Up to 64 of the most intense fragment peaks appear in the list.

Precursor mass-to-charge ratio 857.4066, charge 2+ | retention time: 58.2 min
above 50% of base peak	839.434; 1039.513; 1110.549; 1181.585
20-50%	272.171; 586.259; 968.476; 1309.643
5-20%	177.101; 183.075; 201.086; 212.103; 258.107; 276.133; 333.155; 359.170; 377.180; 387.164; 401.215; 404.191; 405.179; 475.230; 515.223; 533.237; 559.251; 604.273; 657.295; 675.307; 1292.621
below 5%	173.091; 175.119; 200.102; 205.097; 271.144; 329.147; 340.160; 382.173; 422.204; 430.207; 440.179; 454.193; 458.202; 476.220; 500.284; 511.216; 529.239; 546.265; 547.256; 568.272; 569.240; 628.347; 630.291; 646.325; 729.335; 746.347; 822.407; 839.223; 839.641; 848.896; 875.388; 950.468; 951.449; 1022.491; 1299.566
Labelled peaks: 839.434 (y7) | 1110.549 (y10) | 1039.513 (y9) | 1181.585 (y11) | 968.476 (y8) | 272.171 (y2) | 1309.643 (y12) | 586.259 (b6-H2O) | 258.107 (b3) | 387.164 (b4-H2O) | 515.223 (b5-H2O) | 404.191 (int AGFQ) | 276.133 (int FQ) | 333.155 (int GFQ) | 377.180 (a4) | 604.273 (b6) | 177.101 (int GF-CO) | 401.215 (y3) | 675.307 (b7) | 183.075 (b2-H2O) | 405.179 (b4) | 657.295 (b7-H2O) | 1292.621 (y12-NH3) | 533.237 (b5) | 201.086 (b2) | 212.103 (int PN) | 875.388 (b9) | 646.325 (y12-H2O++) | 205.097 (int GF) | 200.102 (int QA) | 746.347 (b8) | 173.091 (a2) | 568.272 (int PNQVE) | 950.468 (y8-H2O) | 822.407 (y7-NH3) | 175.119 (y1) | 1022.491 (y9-NH3) | 848.896 (parent-NH3++) | 951.449 (y8-NH3) | 500.284 (y4) | 340.160 (int PNQ) | 628.347 (y5)
Peptide: EAGFQAAAEPNQVEPR
Match confidence: 99%
Modified residues: none; Calculated mass: 1712.8118 Da; Error: -7.7 ppm; Matched intensity: 88%; Bond coverage: 13 of 15; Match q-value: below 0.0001; From protein: Golgi integral membrane protein 4 (Golim4, G3HQ97); Protein positions: 309-324

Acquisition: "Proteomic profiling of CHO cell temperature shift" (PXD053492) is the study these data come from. The sample analysed here came from Cricetulus griseus. Sample conditions: strain: CHO-K1 (monoclonal antibody producing); material: cells; medium: SFM-II; treatment: temperature shift to 31 °C. The proteins were cleaved with trypsin. MS2 spectra: HCD, acquired on Orbitrap Eclipse.